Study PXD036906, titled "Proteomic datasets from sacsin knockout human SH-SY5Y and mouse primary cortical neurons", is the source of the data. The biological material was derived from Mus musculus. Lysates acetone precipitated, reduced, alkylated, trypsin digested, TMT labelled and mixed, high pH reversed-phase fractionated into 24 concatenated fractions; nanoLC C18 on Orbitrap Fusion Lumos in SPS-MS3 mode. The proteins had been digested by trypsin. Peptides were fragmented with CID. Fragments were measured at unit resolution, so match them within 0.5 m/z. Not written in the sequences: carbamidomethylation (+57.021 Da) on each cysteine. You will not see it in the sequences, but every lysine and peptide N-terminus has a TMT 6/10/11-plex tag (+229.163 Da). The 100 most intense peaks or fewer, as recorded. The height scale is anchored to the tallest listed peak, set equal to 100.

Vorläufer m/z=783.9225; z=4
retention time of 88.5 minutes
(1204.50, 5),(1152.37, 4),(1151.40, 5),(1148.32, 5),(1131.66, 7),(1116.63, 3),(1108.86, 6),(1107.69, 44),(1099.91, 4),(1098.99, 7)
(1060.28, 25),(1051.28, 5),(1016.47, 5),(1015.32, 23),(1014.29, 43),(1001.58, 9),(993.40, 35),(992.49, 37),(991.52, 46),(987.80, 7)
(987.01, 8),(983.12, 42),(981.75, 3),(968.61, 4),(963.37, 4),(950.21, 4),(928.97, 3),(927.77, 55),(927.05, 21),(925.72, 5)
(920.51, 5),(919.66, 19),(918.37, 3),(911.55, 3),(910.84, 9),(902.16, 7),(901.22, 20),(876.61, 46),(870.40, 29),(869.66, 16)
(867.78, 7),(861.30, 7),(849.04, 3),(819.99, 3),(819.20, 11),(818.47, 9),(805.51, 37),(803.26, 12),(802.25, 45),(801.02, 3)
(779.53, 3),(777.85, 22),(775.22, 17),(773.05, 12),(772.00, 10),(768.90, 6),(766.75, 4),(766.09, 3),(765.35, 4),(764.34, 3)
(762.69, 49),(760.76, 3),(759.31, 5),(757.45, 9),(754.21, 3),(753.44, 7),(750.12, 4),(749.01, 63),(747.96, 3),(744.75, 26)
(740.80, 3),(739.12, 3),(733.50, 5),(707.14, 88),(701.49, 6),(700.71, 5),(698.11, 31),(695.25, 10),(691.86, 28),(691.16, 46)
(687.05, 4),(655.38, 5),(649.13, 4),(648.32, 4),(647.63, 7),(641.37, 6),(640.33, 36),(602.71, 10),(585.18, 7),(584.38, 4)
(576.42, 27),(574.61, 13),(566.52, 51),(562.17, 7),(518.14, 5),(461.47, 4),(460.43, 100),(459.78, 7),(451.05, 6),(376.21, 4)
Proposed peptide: ESQIDVLHQDELDSYPDSVKK
Match confidence: confident, 99%
Could also be: none found
Chemical formula: C129[13C]12H225N30[15N]3O46; Calculated monoisotopic mass: 3131.6595 Da; Explained intensity: 57%; Bond coverage: 13 of 20; Measured neutral mass: 3131.661 Da; Residues the ladder does not order: E1-D5, S14-Y15, P16-D17, S18-V19
Annotation: y1+ = 376.21, y4++ = 460.43, y6++ = 566.52, b8++ = 576.42, b9++ = 640.33, b10++ = 698.11, y14+++ = 707.14, y2+ = 733.50, y15+++ = 744.75, y9++ = 749.01, b11++ = 762.69, y16+++ = 777.85, b5+ = 802.25, b5+ iso1 = 803.26, y10++ = 805.51, b12++ = 819.20, y11++ = 870.40, b13++ = 876.61, y4+ = 919.66, y4+ iso1 = 920.51, y12++ = 927.77, y13++ = 991.52, b15++ = 1001.58, y14++ = 1060.28, b17++ = 1107.69, y15++ = 1116.63, y6+ = 1131.66